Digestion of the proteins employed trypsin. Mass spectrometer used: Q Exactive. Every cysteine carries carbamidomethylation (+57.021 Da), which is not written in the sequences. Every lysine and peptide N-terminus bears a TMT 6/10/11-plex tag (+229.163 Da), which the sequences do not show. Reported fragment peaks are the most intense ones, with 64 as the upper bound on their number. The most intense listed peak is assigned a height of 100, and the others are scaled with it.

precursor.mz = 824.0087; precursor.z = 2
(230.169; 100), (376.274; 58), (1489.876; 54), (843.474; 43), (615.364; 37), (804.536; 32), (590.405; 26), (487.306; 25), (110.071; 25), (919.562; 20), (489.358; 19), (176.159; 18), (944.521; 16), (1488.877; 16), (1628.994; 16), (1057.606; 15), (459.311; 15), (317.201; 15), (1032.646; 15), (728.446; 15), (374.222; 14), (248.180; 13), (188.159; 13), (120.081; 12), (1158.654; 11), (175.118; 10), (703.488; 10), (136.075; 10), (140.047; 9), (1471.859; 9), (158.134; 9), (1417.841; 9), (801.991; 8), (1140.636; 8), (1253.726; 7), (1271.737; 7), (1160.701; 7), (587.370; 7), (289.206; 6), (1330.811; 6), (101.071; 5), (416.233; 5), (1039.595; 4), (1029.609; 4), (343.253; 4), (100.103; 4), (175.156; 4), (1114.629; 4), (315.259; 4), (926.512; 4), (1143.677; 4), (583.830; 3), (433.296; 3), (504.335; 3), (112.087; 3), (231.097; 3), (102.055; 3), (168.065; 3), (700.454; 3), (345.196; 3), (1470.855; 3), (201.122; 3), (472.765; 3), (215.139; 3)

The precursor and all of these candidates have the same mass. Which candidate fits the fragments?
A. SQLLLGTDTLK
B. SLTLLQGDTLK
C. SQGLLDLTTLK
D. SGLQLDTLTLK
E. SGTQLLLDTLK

It is D, SGLQLDTLTLK.

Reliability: 0.99
Explained peaks:
  230.169 cleaved tag
  376.274 y1
  843.474 b6
  615.364 b4
  804.536 y5
  590.405 y3
  487.306 b3
  919.562 y6
  489.358 y2
  944.521 b7
  1057.606 b8
  459.311 a3
  317.201 b1
  1032.646 y7
  728.446 b5
  374.222 b2
  1158.654 b9
  703.488 y4
  1140.636 b9-H2O
  1253.726 b10-H2O
  1271.737 b10
  1160.701 y8
  587.370 a4
  289.206 a1
  1330.811 y10
  101.071 Q immonium
  1039.595 b8-H2O
  1029.609 a8
  926.512 b7-H2O
  1143.677 y8-NH3
  700.454 a5
  215.139 TL internal